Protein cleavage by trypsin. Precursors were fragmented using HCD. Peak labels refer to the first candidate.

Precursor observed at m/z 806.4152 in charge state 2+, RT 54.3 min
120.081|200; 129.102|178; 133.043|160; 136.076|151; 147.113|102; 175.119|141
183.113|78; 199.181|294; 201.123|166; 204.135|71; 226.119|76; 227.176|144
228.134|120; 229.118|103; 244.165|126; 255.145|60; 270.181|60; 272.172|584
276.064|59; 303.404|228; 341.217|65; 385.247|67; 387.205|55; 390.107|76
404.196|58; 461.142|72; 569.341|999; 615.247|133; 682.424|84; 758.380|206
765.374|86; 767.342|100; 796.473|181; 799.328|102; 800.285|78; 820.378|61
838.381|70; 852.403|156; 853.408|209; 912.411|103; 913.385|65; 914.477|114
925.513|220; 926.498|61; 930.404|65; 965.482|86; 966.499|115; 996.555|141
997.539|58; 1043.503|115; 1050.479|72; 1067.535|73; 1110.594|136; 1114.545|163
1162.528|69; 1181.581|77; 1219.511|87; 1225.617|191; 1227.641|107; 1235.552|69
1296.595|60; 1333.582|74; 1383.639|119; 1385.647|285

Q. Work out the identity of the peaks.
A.
* 133.043 = Imm-C(cam)
* 175.119 = y_1
* 183.113 = int SI-18
* 199.181 = a_2
* 201.123 = int SI
* 227.176 = b_2
* 228.134 = int NI
* 255.145 = y_2-17
* 272.172 = y_2
* 276.064 = int C[Carbamidomethyl]D
* 387.205 = b_3
* 390.107 = int C[Carbamidomethyl]DN
* 461.142 = int C[Carbamidomethyl]DNA
* 569.341 = y_5
* 682.424 = y_6
* 796.473 = y_7
* 799.328 = b_7-17
* 913.385 = b_8-17
* 925.513 = y_8
* 930.404 = b_8
* 996.555 = y_9
* 1110.594 = y_10
* 1225.617 = y_11
* 1385.647 = y_12

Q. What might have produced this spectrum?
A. IIC[Carbamidomethyl]DNAENIPSIPR
How sure: secure

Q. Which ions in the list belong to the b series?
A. b2, b3 and b8.

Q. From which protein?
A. Peroxidasin-like (Pxdn, A0A2B4RV43), residues 731 to 744.